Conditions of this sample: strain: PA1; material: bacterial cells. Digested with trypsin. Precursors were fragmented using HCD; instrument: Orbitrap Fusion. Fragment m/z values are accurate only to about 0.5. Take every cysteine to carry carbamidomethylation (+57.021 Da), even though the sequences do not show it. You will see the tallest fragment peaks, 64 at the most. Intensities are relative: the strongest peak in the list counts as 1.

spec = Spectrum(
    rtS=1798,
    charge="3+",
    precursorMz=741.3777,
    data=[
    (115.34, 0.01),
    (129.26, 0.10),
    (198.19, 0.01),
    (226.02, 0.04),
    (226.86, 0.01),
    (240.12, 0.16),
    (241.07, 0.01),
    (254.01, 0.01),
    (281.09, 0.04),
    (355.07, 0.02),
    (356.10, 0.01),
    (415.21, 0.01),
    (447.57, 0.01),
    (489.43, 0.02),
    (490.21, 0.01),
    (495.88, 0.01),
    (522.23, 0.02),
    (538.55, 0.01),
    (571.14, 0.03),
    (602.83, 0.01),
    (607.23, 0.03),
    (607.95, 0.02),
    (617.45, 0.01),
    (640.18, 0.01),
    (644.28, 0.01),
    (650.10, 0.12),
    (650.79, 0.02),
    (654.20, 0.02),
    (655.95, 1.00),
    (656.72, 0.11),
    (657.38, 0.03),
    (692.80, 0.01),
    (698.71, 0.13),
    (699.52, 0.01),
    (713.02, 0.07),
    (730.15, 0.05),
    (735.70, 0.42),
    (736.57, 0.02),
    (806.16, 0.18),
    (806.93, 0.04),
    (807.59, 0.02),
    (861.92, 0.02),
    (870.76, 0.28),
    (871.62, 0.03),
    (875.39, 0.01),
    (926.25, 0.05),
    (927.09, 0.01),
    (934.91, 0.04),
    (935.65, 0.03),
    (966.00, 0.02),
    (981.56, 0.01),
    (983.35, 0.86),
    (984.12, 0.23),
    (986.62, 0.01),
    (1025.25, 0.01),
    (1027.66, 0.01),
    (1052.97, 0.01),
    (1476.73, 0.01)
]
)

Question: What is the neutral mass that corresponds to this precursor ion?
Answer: That works out to 2221.111 Da: (m/z − 1.00728) × 3.

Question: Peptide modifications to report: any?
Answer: No, nothing to report.

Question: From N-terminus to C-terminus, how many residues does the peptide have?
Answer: 21 residues long.

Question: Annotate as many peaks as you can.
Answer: y4 489.43, y10++ 522.23, y11++ +V 571.14, y12++ +A 607.23, y14++ +IV 713.02, y16++ +GE 806.16, y17++ +E 870.76, y18++ +Q 934.91, y19++ +P 983.35, y19+++ 655.95, y20+++ +K 698.71, b2++ +EK 129.26, b3 +P 355.07, b2-H2O 240.12, y19-H2O+++ or y19-NH3+++ 650.10, precursor-H2O+++ 735.70

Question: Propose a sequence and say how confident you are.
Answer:
1. EKPQEGEIVAVGPGARDEQGR	99%

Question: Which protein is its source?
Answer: Co-chaperonin GroES (groS, A0A2N9AI53), residues 54 to 74 (shared; other genes: 1).